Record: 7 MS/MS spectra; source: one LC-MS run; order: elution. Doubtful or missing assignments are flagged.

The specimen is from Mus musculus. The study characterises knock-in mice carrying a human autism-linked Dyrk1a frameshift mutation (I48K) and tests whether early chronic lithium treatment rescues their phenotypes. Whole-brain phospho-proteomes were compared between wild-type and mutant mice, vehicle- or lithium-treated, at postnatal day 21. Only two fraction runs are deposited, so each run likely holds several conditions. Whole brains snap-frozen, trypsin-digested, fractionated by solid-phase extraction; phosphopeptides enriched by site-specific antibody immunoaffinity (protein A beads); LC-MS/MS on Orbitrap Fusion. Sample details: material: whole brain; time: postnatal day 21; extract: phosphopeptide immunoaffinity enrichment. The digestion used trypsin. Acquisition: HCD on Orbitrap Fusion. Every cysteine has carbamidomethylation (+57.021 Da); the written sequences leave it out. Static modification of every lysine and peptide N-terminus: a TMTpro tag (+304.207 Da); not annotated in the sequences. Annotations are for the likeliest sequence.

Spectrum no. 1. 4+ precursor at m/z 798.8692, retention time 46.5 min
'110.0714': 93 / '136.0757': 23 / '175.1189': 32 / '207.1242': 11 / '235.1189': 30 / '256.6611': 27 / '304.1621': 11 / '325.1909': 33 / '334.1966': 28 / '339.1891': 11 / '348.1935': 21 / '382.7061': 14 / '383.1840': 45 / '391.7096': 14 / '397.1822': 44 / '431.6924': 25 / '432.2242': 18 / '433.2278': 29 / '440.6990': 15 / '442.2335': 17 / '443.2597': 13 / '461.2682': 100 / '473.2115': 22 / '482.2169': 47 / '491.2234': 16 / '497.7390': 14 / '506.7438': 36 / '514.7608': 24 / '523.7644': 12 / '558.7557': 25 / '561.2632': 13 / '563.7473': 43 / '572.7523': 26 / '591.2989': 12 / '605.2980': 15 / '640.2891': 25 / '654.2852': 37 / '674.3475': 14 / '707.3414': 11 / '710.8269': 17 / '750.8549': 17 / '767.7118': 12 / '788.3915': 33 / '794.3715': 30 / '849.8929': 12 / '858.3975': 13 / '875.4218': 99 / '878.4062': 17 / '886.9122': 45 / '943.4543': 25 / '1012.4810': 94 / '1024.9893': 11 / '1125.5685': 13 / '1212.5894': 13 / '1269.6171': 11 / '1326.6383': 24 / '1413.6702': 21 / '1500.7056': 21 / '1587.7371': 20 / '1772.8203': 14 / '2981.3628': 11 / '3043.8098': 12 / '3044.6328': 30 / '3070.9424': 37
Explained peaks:
110.0714 → imm(H)
136.0757 → imm(Y)
175.1189 → y1
207.1242 → int PH-CO
235.1189 → int PH
304.1621 → y2
348.1935 → b4-H3PO4²⁺
391.7096 → b5-H3PO4²⁺
397.1822 → b4²⁺
431.6924 → b5-H2O²⁺
432.2242 → y3
440.6990 → b5²⁺
442.2335 → b6-H3PO4²⁺
461.2682 → b2-H3PO4
482.2169 → b6-H2O²⁺
491.2234 → b6²⁺
497.7390 → y8-H2O²⁺
506.7438 → y8²⁺
523.7644 → b7-H3PO4²⁺
561.2632 → y4
563.7473 → b7-H2O²⁺
572.7523 → b7²⁺
605.2980 → b8-H3PO4²⁺
654.2852 → b8²⁺
674.3475 → y5
707.3414 → y13²⁺
710.8269 → b9²⁺
750.8549 → y14²⁺
788.3915 → y6
794.3715 → y15²⁺
849.8929 → y16-NH3²⁺
858.3975 → y16²⁺
875.4218 → y7
878.4062 → y17-NH3²⁺
886.9122 → y17²⁺
943.4543 → y18²⁺
1012.4810 → y8
1024.9893 → y19²⁺
1125.5685 → y9
1212.5894 → y10
1269.6171 → y11
1326.6383 → y12
1413.6702 → y13
1500.7056 → y14
1587.7371 → y15
1772.8203 → y17
Plausible peptides:
  S(ph)SPHSTYYIGQSSSGGSIHSNLEQER - 65%
  SS(ph)PHSTYYIGQSSSGGSIHSNLEQER - 30%
The peaks do not settle the modification site.
Precursor neutral mass: 3191.448 Da

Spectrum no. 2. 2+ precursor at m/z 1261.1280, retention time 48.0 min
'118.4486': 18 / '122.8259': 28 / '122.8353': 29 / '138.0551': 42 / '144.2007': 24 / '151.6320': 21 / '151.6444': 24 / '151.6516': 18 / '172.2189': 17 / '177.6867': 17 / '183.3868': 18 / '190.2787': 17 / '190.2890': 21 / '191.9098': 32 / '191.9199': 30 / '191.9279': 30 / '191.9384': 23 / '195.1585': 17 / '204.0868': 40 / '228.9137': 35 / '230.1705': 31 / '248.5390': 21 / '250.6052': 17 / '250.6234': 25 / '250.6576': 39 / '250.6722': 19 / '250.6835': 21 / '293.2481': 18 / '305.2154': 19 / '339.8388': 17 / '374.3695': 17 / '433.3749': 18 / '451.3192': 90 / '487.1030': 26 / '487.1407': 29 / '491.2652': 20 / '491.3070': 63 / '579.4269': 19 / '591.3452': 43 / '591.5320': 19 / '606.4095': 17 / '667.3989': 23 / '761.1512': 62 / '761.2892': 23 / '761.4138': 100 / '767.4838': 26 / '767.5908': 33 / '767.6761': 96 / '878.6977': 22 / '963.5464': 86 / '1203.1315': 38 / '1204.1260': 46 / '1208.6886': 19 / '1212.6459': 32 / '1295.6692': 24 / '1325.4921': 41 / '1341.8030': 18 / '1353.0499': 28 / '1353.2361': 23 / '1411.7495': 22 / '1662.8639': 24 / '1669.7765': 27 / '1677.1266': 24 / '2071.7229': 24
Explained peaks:
305.2154 → intact tag
451.3192 → y1
591.3452 → b3
667.3989 → y3
761.4138 → b5-H3PO4
963.5464 → y6
1295.6692 → y10
1662.8639 → y14
Plausible peptides:
  TNATS(ph)PGVNSSASPQATDK - 85%
  TNAT(ph)SPGVNSSASPQATDK - 5%
The peaks do not settle the modification site.
Modifications: phosphorylation on S5 | Formula: C89[13C]14H172N25[15N]4O41P | Precursor mass error: +2.4 ppm | Backbone bonds with an ion: 6 of 18 | Precursor neutral mass: 2520.241 Da

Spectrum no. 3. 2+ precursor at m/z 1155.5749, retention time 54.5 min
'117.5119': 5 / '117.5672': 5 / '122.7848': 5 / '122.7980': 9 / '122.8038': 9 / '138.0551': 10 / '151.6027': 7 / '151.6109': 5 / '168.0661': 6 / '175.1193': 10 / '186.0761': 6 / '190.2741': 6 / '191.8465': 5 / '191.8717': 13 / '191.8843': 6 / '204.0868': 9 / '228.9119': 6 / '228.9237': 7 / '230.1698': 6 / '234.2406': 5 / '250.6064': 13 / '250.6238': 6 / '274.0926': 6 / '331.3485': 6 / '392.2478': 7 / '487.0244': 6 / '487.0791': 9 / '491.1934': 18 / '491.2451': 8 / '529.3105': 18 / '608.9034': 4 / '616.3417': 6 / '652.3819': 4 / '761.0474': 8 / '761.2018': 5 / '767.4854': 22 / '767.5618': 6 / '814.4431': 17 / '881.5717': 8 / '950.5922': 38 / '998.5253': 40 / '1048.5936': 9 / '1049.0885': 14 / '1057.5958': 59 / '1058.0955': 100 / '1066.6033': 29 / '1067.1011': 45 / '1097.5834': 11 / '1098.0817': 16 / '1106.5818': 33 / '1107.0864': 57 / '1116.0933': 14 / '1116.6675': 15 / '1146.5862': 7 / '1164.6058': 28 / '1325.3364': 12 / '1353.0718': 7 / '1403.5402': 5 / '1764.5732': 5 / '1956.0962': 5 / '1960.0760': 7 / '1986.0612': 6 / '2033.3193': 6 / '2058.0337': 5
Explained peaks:
175.1193 → y1
392.2478 → b1
529.3105 → y5
616.3417 → y6
814.4431 → y8
881.5717 → b3
950.5922 → b4-H3PO4
998.5253 → y10
1106.5818 → precursor-H3PO4²⁺
1107.0864 → precursor-H3PO4²⁺ M+1
1164.6058 → y12-H3PO4
Plausible peptides:
  SGKS(ph)PS(ph)PSPTSPGSLR - 98%
Modifications: phosphorylation on S4 and phosphorylation on S6 | Formula: C80[13C]14H160N22[15N]4O36P2 | Precursor mass error: +1.6 ppm | Backbone bonds with an ion: 7 of 15 | Precursor neutral mass: 2309.135 Da

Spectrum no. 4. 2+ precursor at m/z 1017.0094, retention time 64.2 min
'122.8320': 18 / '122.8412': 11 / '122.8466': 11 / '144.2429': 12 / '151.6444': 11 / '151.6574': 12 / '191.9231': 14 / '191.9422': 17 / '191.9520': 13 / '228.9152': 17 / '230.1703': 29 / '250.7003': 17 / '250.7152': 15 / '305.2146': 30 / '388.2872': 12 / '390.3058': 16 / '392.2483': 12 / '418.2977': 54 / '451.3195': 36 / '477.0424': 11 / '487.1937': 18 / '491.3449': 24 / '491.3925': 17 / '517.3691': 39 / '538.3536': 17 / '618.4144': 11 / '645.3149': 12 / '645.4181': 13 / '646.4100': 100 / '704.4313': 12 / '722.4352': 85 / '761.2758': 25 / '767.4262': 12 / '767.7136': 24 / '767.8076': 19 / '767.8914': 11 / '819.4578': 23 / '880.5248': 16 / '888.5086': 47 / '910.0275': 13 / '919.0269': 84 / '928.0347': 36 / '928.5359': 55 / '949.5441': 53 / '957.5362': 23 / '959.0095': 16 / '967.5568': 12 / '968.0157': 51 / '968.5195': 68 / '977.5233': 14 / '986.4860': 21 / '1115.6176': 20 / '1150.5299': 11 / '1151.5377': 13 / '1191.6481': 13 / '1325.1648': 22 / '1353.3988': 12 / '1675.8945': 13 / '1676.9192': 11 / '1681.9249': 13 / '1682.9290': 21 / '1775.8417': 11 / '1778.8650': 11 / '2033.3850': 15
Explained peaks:
305.2146 → intact tag
390.3058 → a1
418.2977 → b1
451.3195 → y1
517.3691 → b2
538.3536 → y2
618.4144 → a3
645.3149 → y9-H3PO4²⁺
646.4100 → b3
704.4313 → y4-H2O
722.4352 → y4
880.5248 → b5
888.5086 → y6-H3PO4
949.5441 → b6-H3PO4
968.0157 → precursor-H3PO4²⁺
968.5195 → precursor-H3PO4²⁺ M+1
986.4860 → y6
Plausible peptides:
  LVEPHS(ph)PS(ph)PSSK - 99%
Modifications: phosphorylation on S6 and phosphorylation on S8 | Formula: C71[13C]14H141N17[15N]4O31P2 | Precursor mass error: +5.6 ppm | Backbone bonds with an ion: 8 of 11 | Precursor neutral mass: 2032.004 Da

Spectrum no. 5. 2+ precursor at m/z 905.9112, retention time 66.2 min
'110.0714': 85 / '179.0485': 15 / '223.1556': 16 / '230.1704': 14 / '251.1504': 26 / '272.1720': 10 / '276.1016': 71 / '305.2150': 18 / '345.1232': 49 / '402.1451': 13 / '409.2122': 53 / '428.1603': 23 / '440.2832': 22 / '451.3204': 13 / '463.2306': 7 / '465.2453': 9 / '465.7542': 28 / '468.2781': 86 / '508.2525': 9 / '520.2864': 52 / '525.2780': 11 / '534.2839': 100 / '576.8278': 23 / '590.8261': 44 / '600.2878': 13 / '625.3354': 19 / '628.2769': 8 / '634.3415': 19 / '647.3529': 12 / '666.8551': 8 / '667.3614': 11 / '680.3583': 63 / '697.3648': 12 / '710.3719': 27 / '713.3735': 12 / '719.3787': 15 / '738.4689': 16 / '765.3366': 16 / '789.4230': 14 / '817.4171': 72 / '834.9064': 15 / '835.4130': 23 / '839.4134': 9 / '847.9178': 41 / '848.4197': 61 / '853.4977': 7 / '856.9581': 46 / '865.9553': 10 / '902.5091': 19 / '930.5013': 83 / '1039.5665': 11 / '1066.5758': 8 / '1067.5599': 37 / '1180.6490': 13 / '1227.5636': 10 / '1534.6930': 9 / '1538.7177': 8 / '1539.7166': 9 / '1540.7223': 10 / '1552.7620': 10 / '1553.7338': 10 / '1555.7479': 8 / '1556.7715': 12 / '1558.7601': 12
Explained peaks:
110.0714 → imm(H)
179.0485 → y1
223.1556 → int HL-CO
251.1504 → int HL
276.1016 → y2
305.2150 → intact tag
345.1232 → y3-H3PO4
440.2832 → a1
463.2306 → int PDHL
468.2781 → b1
525.2780 → b6-H2O²⁺
534.2839 → b6²⁺
590.8261 → b7²⁺
600.2878 → int PDHLH
625.3354 → b8-H2O²⁺
634.3415 → b8²⁺
680.3583 → b3
713.3735 → int PDHLHI
719.3787 → b10-H3PO4²⁺
789.4230 → a4
817.4171 → b4
902.5091 → a5
930.5013 → b5
1039.5665 → a6
1067.5599 → b6
1180.6490 → b7
Plausible peptides:
  YPDHLHISTS(ph)PC - 85%
  YPDHLHIST(ph)SPC - 5%
  YPDHLHIS(ph)TSPC - 5%
The peaks do not settle the modification site.
Modifications: phosphorylation on S10 | Formula: C70[13C]7H117N18[15N]2O26PS | Precursor mass error: -0.2 ppm | Backbone bonds with an ion: 9 of 11 | Precursor neutral mass: 1809.808 Da

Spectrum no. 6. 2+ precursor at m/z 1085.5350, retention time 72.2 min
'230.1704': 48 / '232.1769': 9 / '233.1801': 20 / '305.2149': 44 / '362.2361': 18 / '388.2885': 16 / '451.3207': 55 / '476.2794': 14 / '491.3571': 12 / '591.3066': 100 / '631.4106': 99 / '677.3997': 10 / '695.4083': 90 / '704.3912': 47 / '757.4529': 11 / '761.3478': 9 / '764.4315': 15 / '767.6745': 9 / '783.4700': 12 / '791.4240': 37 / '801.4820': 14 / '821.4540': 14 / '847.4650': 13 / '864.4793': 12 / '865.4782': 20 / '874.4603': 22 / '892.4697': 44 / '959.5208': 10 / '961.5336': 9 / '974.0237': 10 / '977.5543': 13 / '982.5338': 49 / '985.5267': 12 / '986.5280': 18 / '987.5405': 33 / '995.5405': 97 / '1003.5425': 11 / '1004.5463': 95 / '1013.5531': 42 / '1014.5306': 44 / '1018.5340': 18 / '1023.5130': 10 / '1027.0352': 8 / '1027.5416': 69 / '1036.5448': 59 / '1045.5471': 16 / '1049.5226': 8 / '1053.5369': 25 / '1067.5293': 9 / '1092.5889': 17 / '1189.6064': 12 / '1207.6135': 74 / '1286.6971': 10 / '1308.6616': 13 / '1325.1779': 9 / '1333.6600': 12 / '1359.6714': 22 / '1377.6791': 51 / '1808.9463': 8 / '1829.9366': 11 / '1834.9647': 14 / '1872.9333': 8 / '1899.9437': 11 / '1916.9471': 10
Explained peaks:
305.2149 → intact tag
362.2361 → b1
451.3207 → y1
476.2794 → b2
591.3066 → b3
631.4106 → y3-CH4SO
677.3997 → y3-H2O
695.4083 → y3
704.3912 → b4
764.4315 → y4-H3PO4
791.4240 → b5
864.4793 → a6
865.4782 → y5-H3PO4
874.4603 → b6-H2O
892.4697 → b6
987.5405 → b7-H2O
1036.5448 → precursor-H3PO4²⁺
1053.5369 → precursor-CH4SO²⁺
1067.5293 → y7-H3PO4
1092.5889 → b8
1189.6064 → b9-H2O
1207.6135 → b9
1308.6616 → b10
1377.6791 → b11-H3PO4
Plausible peptides:
  GNDLSTISDTS(ph)PM(ox)K - 99%
Modifications: phosphorylation on S11 and oxidation on M13 | Formula: C75[13C]14H151N18[15N]4O35PS | Precursor mass error: +1.5 ppm | Backbone bonds with an ion: 11 of 13 | Precursor neutral mass: 2169.055 Da

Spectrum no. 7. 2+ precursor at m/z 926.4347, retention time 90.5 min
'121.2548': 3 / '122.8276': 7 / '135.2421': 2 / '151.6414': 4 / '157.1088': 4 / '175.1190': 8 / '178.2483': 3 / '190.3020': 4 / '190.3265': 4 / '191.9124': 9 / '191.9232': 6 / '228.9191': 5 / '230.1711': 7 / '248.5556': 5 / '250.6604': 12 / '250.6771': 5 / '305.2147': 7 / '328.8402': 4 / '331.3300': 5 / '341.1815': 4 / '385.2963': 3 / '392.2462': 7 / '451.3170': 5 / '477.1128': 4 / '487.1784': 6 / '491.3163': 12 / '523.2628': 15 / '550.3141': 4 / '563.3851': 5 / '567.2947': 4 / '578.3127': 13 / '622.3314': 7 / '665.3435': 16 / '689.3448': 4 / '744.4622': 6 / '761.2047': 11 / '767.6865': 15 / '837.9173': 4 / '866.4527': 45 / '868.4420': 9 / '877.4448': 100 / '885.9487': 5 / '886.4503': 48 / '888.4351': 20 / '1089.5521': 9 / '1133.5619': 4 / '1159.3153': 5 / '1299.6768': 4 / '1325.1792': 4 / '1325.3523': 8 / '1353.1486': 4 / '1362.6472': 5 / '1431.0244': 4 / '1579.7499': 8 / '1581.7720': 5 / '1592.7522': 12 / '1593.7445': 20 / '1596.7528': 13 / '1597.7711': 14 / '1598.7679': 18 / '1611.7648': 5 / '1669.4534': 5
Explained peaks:
157.1088 → y1-H2O
175.1190 → y1
305.2147 → intact tag
392.2462 → b1
523.2628 → y4
550.3141 → a3
578.3127 → b3
622.3314 → y5
665.3435 → b4
866.4527 → y7
877.4448 → precursor-H3PO4²⁺
888.4351 → b7-H3PO4
1089.5521 → y10-H3PO4
1362.6472 → y13-H3PO4
Plausible peptides:
  SGESPGS(ph)PFVSNFR - 99%
Modifications: phosphorylation on S7 | Formula: C72[13C]7H120N19[15N]2O28P | Precursor mass error: +1.3 ppm | Backbone bonds with an ion: 7 of 13 | Precursor neutral mass: 1850.855 Da